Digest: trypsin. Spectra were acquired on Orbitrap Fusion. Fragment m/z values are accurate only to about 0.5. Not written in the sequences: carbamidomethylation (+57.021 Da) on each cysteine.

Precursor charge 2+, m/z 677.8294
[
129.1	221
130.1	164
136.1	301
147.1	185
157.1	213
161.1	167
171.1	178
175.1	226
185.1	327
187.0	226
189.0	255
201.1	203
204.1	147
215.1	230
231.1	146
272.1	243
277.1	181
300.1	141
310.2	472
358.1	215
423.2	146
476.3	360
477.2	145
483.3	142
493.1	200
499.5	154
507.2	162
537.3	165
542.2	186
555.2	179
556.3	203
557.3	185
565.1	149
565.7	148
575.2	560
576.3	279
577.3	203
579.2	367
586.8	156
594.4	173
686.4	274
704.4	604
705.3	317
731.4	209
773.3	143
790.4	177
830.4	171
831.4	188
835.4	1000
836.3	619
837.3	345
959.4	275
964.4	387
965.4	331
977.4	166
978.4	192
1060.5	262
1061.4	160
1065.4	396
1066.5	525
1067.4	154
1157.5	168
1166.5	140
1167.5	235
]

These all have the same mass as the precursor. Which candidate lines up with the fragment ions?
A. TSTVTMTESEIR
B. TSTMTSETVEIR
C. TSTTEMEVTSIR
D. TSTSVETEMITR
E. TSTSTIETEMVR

Answer: C
Ion matches (b and y): 6 for A, 5 for B, 10 for C, 7 for D and 5 for E.

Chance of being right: 99%
Peak annotations: 157.1 -> y1-H2O; 161.1 -> a2; 171.1 -> b2-H2O; 175.1 -> y1; 189.0 -> b2; 272.1 -> b3-H2O; 358.1 -> y3-NH3; 476.3 -> y4; 477.2 -> y4 13C; 575.2 -> y5; 576.3 -> y5 13C; 704.4 -> y6; 705.3 -> y6 13C; 835.4 -> y7; 836.3 -> y7 13C; 964.4 -> y8; 1065.4 -> y9; 1166.5 -> y10